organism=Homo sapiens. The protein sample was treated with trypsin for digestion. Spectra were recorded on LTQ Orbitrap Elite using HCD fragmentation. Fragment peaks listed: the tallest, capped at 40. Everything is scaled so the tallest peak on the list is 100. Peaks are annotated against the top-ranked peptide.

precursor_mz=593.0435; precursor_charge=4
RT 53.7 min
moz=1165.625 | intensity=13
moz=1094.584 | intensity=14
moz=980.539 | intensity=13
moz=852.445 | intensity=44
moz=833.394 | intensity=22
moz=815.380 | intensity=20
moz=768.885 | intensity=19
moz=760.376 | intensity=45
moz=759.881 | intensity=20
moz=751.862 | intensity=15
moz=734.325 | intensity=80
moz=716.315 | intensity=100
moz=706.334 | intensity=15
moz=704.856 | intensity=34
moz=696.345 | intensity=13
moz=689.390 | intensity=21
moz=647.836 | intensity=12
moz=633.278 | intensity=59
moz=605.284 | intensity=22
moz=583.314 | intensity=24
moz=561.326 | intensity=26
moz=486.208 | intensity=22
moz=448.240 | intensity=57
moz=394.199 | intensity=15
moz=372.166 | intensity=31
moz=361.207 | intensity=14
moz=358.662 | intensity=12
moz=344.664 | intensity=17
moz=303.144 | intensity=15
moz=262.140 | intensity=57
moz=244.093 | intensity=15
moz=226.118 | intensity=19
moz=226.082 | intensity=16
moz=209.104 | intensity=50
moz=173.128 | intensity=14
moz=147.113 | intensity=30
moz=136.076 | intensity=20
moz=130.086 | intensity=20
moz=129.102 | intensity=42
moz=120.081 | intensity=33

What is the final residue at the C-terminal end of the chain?
Lysine, i.e. K.

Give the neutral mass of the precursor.
2368.145 Da, calculated as (m/z − 1.00728) × 4.

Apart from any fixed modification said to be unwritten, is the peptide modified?
Yes. Mods: deamidation on N20.

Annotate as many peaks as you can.
120.081 = Imm-F, 129.102 = y1-18, 130.086 = y1-17, 136.076 = Imm-Y, 147.113 = y1, 209.104 = b2, 226.082 = internal NE-18, 244.093 = internal NE, 262.140 = y2, 358.662 = b7-18^2+, 361.207 = y3, 372.166 = b3, 448.240 = y4, 486.208 = b5, 561.326 = y5, 583.314 = y10^2+, 605.284 = a6, 633.278 = b6, 647.836 = y11^2+, 696.345 = y12-17^2+, 704.856 = y12^2+, 706.334 = a7, 716.315 = b7-18, 734.325 = b7, 759.881 = y13-18^2+, 760.376 = y13-17^2+, 768.885 = y13^2+, 815.380 = b8-18, 833.394 = b8, 852.445 = y7, 980.539 = y8, 1094.584 = y9, 1165.625 = y10

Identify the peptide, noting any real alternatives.
AHYGGFTVQNEANKYQISVN(deam)K
Confidence: near certain
Next best: nothing close

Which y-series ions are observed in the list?
y1, y2, y3, y4, y5, y7, y8, y9, y10, y11, y12 and y13.